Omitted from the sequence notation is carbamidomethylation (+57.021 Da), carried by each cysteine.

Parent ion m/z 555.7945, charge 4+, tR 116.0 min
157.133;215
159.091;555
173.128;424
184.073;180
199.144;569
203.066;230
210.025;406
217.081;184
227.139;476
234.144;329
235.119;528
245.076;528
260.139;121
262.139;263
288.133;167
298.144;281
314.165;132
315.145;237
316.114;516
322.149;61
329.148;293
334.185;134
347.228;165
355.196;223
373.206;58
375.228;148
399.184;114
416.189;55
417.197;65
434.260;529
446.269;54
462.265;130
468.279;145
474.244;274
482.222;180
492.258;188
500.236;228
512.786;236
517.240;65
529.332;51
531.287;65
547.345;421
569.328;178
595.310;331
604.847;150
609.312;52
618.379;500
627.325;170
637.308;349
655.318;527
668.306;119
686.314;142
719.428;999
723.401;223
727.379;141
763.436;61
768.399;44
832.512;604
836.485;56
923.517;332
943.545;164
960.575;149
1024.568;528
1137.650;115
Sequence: PHVGTYLDEAITSIKGYLDK
Est. probability: 99%
Lower-ranked matches: n/a
Monoisotopic mass: 2219.1474 Da; Precursor error: +0.7 ppm; Explained intensity: 34%; Cleavages seen: 14 of 19; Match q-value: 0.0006; From protein: Apolipoprotein A-II (LOC106605687, A0A1S3RYP1); Protein positions: 160-179; Taxon: Salmo salar; Neutral mass: 2219.149 Da
Labelled peaks: b2 = 235.119, y2 = 262.139, internal-DEA = 316.114, b3 = 334.185, internal-AITS = 373.206, y3 = 375.228, y8^2 = 462.265, b5-18 = 474.244, b5 = 492.258, y9^2 = 512.786, y10^2 = 569.328, y5 = 595.310, y11^2 = 604.847, a6 = 627.325, b6-18 = 637.308, b6 = 655.318, y6 = 723.401, b7 = 768.399, y7 = 836.485, y8 = 923.517, y9 = 1024.568, y10 = 1137.650

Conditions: The sample analysed here came from Salmo salar. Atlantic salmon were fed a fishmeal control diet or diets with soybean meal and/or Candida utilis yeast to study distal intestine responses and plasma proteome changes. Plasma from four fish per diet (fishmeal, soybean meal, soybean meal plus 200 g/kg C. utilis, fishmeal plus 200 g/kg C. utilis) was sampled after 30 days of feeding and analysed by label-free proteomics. Sample conditions: material: blood plasma. Protease used: trypsin. The spectra were recorded on Q Exactive.